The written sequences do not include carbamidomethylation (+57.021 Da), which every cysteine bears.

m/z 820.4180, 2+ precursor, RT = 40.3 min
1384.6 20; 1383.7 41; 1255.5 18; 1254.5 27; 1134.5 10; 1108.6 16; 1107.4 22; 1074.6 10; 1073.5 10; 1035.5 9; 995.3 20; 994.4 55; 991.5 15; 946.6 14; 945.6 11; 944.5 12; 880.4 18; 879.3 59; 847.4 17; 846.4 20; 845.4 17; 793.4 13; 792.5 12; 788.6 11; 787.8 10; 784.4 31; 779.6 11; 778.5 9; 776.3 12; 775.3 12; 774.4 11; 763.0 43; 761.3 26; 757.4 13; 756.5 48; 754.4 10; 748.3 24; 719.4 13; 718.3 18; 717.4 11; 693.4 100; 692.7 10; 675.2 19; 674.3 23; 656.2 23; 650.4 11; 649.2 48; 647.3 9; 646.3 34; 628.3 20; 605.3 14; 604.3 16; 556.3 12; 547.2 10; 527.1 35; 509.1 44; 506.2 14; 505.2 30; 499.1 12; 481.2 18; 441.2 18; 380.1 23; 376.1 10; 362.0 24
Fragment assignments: 628.3 is b5-H2O+ | 646.3 is b5+ | 647.3 is b5+ isotope | 649.2 is y6+ | 650.4 is y6+ isotope | 748.3 is y7+ | 756.5 is y13++ | 761.3 is b6+ | 879.3 is y8+ | 880.4 is y8+ isotope | 991.5 is b8+ | 994.4 is y9+ | 995.3 is y9+ isotope | 1107.4 is y10+ | 1108.6 is y10+ isotope | 1254.5 is y11+ | 1255.5 is y11+ isotope | 1383.7 is y12+ | 1384.6 is y12+ isotope
Proposed sequence: KKEFIDMVGQGTMR
Estimated probability: 99%
Chemical formula: C70H118N20O21S2
Theoretical neutral mass: 1638.8222 Da
Error: -0.4 ppm
Bond coverage: 8 of 13
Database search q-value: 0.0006
Protein: RNA helicase (TCDM_07268, V5BEY7)
Location: 262-275
Organism: Trypanosoma cruzi
Measured neutral mass: 1638.821 Da
Order taken from the database: G9-R14

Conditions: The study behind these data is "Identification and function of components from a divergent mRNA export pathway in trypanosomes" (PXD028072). Species of origin: Trypanosoma cruzi Dm28c. Conditions of this sample: strain: Dm28c; treatment: pull-down bait TcSub2. Proteins were cut into peptides with trypsin. Instrument for these spectra: LTQ Orbitrap XL ETD. MS2 resolution: low (0.5 m/z tolerance).